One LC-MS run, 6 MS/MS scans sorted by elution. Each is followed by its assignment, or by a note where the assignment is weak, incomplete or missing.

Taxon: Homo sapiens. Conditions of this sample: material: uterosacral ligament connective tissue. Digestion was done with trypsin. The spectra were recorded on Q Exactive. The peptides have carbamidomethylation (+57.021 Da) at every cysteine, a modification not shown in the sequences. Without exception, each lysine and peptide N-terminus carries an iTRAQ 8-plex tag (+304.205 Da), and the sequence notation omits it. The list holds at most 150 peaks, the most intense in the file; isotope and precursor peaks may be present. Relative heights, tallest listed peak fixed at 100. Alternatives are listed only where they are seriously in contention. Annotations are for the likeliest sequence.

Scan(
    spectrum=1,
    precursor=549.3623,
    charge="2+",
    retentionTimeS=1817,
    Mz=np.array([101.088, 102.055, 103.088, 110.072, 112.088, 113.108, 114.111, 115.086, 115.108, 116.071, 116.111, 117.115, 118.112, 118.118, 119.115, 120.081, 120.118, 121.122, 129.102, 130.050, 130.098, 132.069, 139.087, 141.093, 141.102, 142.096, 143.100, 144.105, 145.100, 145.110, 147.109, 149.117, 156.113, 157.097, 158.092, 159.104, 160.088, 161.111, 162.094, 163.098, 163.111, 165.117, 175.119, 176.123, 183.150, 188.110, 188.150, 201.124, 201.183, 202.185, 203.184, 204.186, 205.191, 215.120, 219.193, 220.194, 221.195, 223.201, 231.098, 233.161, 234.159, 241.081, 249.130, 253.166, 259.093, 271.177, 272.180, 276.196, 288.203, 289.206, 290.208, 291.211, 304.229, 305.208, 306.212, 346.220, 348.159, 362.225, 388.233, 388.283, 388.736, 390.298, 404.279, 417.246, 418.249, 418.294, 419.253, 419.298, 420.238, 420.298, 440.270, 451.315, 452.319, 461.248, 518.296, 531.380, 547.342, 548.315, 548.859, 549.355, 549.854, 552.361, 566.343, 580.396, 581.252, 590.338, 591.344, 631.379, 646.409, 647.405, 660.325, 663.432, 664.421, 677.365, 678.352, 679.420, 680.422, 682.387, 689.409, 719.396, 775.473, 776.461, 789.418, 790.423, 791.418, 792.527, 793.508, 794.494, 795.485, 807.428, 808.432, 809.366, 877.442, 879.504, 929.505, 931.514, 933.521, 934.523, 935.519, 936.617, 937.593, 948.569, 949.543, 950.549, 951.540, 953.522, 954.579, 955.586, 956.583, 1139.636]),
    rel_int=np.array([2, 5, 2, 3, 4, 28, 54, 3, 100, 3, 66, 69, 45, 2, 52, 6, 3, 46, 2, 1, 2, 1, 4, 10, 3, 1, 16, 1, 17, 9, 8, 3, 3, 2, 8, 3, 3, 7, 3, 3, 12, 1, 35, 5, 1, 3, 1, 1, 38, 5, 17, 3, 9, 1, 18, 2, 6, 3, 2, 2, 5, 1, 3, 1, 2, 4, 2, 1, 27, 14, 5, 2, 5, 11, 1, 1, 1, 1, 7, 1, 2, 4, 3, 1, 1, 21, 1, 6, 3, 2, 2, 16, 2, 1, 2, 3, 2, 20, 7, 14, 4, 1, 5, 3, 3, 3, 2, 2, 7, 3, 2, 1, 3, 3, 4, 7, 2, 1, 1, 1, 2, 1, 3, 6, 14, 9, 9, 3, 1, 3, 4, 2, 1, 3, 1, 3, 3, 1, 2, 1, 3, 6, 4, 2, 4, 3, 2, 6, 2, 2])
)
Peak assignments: none made
Best match: no confident match

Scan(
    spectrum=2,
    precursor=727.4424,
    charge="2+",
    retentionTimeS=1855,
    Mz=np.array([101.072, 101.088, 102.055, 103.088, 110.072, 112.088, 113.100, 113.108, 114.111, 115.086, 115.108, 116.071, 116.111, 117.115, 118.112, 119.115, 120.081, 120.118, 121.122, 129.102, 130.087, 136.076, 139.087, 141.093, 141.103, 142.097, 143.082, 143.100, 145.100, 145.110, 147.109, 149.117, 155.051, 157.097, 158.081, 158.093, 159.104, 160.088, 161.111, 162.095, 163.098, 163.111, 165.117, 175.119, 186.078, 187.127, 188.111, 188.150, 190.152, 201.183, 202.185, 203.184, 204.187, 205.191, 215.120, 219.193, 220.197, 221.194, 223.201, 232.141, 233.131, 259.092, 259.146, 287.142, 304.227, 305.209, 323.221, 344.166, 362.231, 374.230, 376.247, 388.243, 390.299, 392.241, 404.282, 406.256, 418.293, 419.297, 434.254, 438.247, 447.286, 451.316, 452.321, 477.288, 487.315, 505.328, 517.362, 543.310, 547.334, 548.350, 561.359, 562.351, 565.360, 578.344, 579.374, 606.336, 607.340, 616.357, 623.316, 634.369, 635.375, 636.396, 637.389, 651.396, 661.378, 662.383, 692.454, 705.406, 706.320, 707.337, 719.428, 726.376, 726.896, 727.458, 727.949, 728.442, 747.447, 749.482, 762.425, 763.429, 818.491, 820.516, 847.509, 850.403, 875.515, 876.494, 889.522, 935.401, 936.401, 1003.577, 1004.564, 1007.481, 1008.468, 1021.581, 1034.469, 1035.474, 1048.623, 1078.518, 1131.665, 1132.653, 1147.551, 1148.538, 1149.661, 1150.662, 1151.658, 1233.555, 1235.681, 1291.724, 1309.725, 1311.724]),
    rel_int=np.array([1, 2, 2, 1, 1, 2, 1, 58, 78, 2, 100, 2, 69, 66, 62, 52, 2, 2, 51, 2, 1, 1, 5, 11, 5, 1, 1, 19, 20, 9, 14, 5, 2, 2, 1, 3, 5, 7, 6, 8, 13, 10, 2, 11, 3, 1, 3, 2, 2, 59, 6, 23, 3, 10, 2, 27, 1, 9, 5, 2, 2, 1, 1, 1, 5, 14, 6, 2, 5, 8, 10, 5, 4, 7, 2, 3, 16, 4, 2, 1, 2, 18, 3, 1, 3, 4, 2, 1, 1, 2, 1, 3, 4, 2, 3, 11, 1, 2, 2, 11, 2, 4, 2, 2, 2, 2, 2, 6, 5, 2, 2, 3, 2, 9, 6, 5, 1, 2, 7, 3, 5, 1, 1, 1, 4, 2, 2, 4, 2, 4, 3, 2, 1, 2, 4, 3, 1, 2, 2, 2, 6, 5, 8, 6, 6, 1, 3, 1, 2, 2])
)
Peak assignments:
102.055 → immonium E
113.108 → tag reporter
114.111 → tag reporter
115.108 → tag reporter
116.111 → tag reporter
117.115 → tag reporter
118.112 → tag reporter
119.115 → tag reporter
120.118 → tag reporter
121.122 → tag reporter
406.256 → b1
451.316 → y1
452.321 → y1 M+1
565.360 → y2
578.344 → a3
606.336 → b3
607.340 → b3 M+1
636.396 → y3
705.406 → b4
749.482 → y4
818.491 → b5
889.522 → b6
1003.577 → b7
1048.623 → y7
Best match: TAEVLANK (80%); alternatively none of these (20%)

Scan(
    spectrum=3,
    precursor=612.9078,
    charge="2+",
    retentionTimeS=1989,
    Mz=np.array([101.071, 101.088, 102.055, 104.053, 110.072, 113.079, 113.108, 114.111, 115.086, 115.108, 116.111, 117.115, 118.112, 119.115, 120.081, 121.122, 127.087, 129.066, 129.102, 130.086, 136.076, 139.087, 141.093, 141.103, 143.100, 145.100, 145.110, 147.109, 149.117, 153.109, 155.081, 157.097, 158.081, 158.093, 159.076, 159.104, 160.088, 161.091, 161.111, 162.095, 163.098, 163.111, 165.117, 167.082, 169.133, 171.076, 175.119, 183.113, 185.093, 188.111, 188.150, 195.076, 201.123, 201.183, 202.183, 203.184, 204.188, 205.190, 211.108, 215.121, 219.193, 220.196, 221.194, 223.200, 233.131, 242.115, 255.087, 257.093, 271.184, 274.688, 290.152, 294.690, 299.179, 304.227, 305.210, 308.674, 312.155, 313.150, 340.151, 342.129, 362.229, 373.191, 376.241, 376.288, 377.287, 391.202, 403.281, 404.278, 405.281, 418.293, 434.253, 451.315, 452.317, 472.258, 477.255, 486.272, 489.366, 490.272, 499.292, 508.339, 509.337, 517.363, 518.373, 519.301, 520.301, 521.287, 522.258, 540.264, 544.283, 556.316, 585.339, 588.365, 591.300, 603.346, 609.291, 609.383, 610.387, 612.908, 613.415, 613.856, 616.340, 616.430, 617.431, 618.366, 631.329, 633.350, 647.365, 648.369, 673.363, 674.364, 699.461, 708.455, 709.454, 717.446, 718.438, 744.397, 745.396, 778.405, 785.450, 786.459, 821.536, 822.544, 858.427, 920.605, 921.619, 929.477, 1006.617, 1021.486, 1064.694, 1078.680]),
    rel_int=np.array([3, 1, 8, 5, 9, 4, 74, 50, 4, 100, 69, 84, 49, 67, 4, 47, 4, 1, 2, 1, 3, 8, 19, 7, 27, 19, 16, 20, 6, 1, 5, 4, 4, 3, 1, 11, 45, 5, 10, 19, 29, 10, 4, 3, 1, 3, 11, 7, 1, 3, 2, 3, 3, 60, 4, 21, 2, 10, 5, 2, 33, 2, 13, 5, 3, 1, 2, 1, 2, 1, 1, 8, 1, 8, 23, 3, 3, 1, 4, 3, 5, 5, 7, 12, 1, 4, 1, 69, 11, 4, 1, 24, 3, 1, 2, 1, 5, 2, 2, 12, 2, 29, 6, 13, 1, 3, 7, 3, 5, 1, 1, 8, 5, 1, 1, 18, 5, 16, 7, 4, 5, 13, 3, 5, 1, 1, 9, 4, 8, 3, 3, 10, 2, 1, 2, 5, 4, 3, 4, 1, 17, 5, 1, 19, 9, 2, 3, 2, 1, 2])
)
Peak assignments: none made
Best match: no reliable match

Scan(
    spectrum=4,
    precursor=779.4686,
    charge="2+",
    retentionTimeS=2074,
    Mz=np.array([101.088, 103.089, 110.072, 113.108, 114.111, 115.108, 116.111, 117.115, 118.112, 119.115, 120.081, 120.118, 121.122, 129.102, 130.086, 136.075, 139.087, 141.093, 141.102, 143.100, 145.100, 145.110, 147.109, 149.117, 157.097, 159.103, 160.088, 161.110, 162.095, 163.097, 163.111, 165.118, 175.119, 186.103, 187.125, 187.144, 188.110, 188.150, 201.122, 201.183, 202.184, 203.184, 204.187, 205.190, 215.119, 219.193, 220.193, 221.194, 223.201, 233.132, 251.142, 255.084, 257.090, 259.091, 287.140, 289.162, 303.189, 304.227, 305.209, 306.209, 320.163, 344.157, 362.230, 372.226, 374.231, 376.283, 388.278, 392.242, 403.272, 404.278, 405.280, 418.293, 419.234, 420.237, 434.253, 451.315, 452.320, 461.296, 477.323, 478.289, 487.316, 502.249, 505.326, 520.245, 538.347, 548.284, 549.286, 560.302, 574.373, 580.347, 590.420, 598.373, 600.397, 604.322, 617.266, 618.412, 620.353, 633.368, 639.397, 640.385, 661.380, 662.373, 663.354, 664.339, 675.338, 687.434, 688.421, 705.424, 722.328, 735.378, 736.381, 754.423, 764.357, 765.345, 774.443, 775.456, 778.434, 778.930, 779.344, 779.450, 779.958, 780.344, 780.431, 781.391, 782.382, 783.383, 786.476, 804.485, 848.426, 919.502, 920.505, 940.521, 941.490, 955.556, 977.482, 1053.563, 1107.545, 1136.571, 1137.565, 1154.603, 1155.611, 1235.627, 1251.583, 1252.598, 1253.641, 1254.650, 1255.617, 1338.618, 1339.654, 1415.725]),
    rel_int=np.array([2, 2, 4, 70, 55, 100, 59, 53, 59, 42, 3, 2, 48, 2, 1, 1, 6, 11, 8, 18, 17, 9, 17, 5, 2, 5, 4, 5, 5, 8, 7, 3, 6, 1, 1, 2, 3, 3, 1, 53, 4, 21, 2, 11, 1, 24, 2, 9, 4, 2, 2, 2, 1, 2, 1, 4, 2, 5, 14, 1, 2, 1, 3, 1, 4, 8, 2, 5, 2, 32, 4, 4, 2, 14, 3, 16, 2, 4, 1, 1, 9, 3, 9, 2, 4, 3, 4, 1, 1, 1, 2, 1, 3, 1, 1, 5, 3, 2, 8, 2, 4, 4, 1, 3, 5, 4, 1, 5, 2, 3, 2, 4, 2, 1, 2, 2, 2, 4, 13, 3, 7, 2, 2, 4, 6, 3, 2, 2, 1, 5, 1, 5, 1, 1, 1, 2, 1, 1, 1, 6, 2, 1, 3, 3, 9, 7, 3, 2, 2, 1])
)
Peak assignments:
113.108 → tag reporter
114.111 → tag reporter
115.108 → tag reporter
116.111 → tag reporter
117.115 → tag reporter
118.112 → tag reporter
119.115 → tag reporter
120.118 → tag reporter
121.122 → tag reporter
305.209 → cleaved tag
306.209 → cleaved tag M+1
376.283 → a1
404.278 → b1
405.280 → b1 M+1
451.315 → y1
452.320 → y1 M+1
487.316 → b2-H2O
505.326 → b2
538.347 → y2
590.420 → a3
600.397 → b3-H2O
618.412 → b3
639.397 → y3
687.434 → b4-H2O
754.423 → y4
940.521 → y6
Best match: VTISVDTSK (90%)
Modifications: only the fixed ones
Mass error: -0.5 ppm
Explained intensity: 54%
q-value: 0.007
Order not fixed by the main ion series: S4-V5

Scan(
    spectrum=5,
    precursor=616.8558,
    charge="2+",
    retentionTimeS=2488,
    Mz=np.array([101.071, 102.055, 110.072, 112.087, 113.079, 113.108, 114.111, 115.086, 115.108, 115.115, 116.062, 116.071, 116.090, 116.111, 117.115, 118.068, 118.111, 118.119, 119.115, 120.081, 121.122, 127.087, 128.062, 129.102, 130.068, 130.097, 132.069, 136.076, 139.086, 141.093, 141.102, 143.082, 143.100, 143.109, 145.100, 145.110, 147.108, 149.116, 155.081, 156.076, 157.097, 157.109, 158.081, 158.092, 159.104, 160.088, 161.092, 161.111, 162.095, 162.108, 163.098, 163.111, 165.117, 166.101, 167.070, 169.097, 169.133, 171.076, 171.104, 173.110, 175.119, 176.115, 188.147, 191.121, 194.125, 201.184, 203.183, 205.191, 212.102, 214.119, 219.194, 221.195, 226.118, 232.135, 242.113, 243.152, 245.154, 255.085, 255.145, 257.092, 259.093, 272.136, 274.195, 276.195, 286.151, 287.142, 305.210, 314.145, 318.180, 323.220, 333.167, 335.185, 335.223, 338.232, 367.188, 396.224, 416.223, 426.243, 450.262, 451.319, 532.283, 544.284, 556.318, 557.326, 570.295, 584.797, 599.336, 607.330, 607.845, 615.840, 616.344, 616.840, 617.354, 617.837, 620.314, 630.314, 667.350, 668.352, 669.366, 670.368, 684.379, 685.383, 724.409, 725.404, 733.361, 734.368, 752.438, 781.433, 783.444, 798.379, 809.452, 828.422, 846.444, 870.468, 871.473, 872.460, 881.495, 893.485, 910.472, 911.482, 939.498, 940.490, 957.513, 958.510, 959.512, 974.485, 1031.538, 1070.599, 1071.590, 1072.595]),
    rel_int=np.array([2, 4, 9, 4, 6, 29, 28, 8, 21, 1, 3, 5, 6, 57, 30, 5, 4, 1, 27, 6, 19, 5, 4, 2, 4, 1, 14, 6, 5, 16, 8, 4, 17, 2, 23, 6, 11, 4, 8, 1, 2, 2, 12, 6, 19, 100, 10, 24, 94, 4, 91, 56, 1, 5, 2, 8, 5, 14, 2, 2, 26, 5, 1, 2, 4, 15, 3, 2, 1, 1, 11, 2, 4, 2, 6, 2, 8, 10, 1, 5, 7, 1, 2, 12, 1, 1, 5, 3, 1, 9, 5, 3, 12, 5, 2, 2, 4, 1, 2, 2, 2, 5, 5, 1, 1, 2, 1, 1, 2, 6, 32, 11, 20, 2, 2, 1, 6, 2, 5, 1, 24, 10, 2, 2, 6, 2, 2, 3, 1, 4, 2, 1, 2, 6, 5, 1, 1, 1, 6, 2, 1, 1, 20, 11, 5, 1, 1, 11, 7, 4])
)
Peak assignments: none made
Best match: not identified

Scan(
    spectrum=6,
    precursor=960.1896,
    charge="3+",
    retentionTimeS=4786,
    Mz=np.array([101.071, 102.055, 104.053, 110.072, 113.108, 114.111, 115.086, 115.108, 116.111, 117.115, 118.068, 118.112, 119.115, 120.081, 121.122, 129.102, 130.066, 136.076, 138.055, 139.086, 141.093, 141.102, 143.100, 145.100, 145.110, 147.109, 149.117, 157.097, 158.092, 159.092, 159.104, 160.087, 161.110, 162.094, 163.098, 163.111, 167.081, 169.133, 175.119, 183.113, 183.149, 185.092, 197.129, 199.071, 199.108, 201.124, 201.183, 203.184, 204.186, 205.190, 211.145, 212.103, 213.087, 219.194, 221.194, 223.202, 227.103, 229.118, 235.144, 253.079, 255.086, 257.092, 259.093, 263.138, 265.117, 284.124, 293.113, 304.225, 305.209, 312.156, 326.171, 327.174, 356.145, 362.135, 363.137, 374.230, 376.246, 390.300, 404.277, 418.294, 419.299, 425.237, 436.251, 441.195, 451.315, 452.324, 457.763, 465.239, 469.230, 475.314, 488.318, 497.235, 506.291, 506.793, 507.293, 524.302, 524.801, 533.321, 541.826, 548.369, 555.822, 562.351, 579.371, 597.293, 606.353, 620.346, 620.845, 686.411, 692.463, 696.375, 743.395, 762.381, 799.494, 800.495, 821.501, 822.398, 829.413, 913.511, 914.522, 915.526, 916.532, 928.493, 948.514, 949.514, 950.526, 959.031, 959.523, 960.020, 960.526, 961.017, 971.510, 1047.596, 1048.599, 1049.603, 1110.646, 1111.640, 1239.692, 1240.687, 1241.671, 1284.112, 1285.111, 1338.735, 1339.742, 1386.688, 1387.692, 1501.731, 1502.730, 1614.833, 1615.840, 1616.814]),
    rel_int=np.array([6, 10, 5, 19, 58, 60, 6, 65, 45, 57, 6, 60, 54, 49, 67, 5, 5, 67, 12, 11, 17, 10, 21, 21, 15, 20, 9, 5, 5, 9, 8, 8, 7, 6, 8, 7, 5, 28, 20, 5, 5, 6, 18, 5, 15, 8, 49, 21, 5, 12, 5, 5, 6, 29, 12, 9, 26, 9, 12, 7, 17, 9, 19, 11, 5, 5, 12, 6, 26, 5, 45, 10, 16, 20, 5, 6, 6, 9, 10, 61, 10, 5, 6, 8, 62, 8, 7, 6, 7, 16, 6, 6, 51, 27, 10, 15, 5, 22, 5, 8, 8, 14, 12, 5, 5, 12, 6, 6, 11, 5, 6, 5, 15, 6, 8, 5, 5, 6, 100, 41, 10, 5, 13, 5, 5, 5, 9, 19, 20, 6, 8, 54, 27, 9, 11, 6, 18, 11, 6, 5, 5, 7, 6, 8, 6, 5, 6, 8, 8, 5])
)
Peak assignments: none made
Best match: unknown